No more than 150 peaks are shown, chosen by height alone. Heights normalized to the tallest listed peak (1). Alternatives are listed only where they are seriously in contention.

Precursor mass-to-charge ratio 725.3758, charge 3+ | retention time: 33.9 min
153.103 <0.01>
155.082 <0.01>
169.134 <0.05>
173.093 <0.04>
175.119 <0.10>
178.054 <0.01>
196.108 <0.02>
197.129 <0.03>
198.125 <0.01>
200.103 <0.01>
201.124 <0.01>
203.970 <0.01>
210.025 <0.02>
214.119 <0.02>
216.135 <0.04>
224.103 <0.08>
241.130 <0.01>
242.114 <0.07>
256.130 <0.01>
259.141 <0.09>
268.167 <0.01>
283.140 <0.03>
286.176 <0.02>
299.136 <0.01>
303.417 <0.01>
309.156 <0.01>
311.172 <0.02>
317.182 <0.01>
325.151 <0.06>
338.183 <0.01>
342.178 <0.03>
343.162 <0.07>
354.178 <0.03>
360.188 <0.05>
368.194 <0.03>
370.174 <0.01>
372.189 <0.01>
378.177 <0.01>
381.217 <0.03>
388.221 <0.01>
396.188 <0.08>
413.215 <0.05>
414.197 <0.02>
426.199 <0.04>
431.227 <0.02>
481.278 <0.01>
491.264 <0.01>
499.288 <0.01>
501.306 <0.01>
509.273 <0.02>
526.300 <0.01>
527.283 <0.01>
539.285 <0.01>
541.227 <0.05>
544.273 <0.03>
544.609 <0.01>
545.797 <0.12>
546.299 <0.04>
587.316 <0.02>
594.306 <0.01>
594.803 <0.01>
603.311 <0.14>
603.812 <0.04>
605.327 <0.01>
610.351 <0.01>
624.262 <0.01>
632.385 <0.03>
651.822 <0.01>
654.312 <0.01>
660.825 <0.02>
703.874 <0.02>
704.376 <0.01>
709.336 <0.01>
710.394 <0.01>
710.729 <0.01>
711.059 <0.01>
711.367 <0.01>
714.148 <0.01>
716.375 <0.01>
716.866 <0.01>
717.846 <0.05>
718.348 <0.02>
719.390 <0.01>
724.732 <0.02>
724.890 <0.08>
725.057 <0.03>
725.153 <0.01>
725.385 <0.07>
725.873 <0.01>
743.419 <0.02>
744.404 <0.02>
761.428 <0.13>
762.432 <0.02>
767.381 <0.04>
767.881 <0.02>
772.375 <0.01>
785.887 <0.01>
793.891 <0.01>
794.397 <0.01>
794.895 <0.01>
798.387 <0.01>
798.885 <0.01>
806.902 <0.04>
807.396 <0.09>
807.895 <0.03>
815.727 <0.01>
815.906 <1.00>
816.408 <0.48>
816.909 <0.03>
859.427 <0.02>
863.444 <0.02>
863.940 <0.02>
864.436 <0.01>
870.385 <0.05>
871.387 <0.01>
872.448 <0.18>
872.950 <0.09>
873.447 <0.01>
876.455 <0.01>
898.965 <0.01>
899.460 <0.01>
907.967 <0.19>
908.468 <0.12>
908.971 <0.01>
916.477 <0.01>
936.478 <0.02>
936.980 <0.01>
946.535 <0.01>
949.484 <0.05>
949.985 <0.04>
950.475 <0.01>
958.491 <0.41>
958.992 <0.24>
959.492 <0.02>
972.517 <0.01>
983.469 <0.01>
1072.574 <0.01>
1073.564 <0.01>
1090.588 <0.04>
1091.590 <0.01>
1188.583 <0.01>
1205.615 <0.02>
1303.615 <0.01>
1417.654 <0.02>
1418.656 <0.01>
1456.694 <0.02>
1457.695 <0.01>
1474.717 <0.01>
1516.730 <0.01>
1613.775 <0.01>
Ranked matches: {"SK[+43.0058]TALPVNDDTLDESTLRR": "tentative, 50%", "[+43.0058]-SKTALPVNDDTLDESTLRR": "tentative, 40%"}
Protein's organism: Candidatus Nitrospira; Observed mass: 2173.106 Da
Labelled peaks (first sequence):
mz,ion
815.91,y14²⁺
816.41,y14²⁺ 13C
958.49,y17²⁺
958.99,y17²⁺ 13C
907.97,y16²⁺
872.45,y15²⁺
603.31,y10²⁺
761.43,y6
545.80,y9²⁺
908.47,y16²⁺ 13C
175.12,y1
872.95,y15²⁺ 13C
807.40,y14-NH3²⁺
259.14,b2
242.11,b2-NH3
343.16,b3-NH3
360.19,b3
717.85,y12²⁺
541.23,int. PVNDD
413.22,b4-H2O
949.48,y17-H2O²⁺
169.13,int. PV-CO
806.90,y14-H2O²⁺
767.38,y13²⁺
1090.59,y9
546.30,y9²⁺ 13C
603.81,y10²⁺ 13C
173.09,int. TA
949.99,y17-H2O²⁺ 13C
426.20,int. PVND
807.90,y14-NH3²⁺ 13C
816.91,y14²⁺ 13C2
342.18,b3-H2O
197.13,int. PV
632.39,y5
381.22,y6²⁺
214.12,int. VN
414.20,b4-NH3
718.35,y12²⁺ 13C
762.43,y6 13C
311.17,int. PVN
1417.65,y12-NH3
859.43,y7-NH3
863.94,y15-H2O²⁺ 13C
660.83,y11²⁺
286.18,int. TAL
959.49,y17²⁺ 13C2
863.44,y15-H2O²⁺
767.88,y13²⁺ 13C
744.40,y6-NH3
431.23,b4
1205.62,y10
743.42,y6-H2O
241.13,b2-H2O
709.34,y12-NH3²⁺
1073.56,y9-NH3
1091.59,y9 13C
864.44,y15-H2O²⁺ 13C2
1188.58,y10-NH3
527.28,b5-NH3
876.46,y7
651.82,y11-H2O²⁺
526.30,b5-H2O
1613.78,y14-NH3
972.52,y8-NH3
873.45,y15²⁺ 13C2
898.97,y16-H2O²⁺
1418.66,y12-NH3 13C
594.31,y10-H2O²⁺
268.17,int. TAL-H2O
899.46,y16-H2O²⁺ 13C
594.80,y10-H2O²⁺ 13C
155.08,int. TA-H2O
908.97,y16²⁺ 13C2
1303.62,y11-NH3
1072.57,y9-H2O
1516.73,y13-NH3

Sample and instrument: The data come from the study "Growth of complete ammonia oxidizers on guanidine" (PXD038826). The sample derives from Candidatus Nitrospira inopinata. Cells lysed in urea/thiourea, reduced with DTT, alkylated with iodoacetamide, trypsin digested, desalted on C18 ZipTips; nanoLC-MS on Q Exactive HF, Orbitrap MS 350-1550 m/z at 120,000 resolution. Protein digestion was performed with trypsin. Instrument = Q Exactive HF; fragmentation = HCD.